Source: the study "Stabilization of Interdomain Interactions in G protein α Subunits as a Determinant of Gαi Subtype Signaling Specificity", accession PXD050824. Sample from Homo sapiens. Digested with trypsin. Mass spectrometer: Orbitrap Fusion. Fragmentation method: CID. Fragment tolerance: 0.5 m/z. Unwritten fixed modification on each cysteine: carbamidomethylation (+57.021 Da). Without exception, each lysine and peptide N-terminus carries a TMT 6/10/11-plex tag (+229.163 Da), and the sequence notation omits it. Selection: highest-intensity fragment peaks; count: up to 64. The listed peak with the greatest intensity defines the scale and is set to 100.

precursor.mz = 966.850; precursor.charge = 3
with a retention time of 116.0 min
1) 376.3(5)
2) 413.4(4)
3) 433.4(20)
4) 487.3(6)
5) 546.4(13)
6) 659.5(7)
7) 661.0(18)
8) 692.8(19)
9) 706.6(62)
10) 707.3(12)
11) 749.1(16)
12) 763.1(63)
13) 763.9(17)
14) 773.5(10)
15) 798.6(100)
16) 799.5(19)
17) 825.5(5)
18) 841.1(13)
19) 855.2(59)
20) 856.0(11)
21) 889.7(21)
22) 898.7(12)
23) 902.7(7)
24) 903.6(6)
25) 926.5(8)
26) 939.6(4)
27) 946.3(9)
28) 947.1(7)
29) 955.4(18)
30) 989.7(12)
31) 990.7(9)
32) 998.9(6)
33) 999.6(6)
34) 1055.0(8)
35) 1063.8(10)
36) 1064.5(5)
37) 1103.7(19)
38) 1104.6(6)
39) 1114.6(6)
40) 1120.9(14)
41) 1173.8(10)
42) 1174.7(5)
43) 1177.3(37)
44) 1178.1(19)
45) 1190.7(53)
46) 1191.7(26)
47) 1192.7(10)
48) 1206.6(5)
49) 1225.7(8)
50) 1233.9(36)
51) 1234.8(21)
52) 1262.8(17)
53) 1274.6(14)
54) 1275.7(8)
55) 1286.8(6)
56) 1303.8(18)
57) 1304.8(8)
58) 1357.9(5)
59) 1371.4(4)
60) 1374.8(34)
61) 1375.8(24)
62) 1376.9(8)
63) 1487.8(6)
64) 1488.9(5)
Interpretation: EQPQLTSTCHIAISNSENLLGK [99%]
Modifications: only the fixed ones
Theoretical neutral mass: 2897.5323 Da
Protein match: Proliferation marker protein Ki-67 (MKI67, P46013)
Order taken from the database: E1-Q2, P3-L5, S7-T8
Assignments: 376.3 [y1+], 433.4 [y2+], 546.4 [y3+], 659.5 [y4+], 773.5 [y5+], 902.7 [y6+], 989.7 [y7+], 1103.7 [y8+], 1190.7 [y9+], 1303.8 [y10+], 1374.8 [y11+], 1487.8 [y12+], 1206.6 [y20++], 487.3 [b2+], 825.5 [b5+], 413.4 [b5++], 926.5 [b6+], 1114.6 [b8+], 1274.6 [b9+], 706.6 [b10++], 763.1 [b11++], 798.6 [b12++], 855.2 [b13++], 898.7 [b14++], 955.4 [b15++], 1063.8 [b17++], 1120.9 [b18++], 1177.3 [b19++], 1233.9 [b20++], 1173.8 [y9-NH3+], 1286.8 [y10-NH3+], 1357.9 [y11-NH3+], 889.7 [b14-H2O++], 990.7 [y7+ isotope], 1104.6 [y8+ isotope], 1174.7 [y9-NH3+ isotope], 1191.7 [y9+ isotope], 1275.7 [b9+ isotope], 1304.8 [y10+ isotope], 1375.8 [y11+ isotope], 1488.9 [y12+ isotope]